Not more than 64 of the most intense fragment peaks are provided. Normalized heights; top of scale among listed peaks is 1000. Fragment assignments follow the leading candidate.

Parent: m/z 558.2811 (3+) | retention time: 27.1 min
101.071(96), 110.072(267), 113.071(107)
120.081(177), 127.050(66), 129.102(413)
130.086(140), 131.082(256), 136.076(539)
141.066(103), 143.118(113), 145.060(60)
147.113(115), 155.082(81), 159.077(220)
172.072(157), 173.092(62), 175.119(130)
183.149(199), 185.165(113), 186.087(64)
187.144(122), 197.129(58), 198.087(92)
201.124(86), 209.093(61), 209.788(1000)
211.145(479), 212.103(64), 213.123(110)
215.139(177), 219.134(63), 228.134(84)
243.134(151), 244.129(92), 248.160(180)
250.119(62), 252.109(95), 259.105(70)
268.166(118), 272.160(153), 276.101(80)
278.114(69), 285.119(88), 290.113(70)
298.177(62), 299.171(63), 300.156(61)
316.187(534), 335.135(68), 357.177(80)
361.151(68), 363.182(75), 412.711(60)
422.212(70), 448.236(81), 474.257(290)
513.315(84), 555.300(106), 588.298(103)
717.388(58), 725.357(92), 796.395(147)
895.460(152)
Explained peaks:
147.113	y1
248.160	y2
474.257	y4
588.298	y5
725.357	y6
363.182	y6²⁺
796.395	y7
895.460	y8
448.236	y8²⁺
555.300	y10²⁺
159.077	b2
129.102	y1-H2O
130.086	y1-NH3
141.066	b2-H2O
198.087	b3-H2O
131.082	a2
259.105	internal SGN
335.135	internal GNY
422.212	internal VAHN
110.072	immonium H
136.076	immonium Y
Ranked matches: {"ASGNYATLVAHNPETK": 0.99}
Calculated monoisotopic mass: 1671.8216 Da; Bonds covered: 9 of 15; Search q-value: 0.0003; Neutral mass: 1671.821 Da

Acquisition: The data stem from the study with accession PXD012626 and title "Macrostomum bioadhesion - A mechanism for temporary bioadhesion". The sample under study is from Macrostomum lignano. Sample conditions: strain: DV1. Cleavage enzyme: trypsin. Instrument and fragmentation method: Q Exactive, HCD.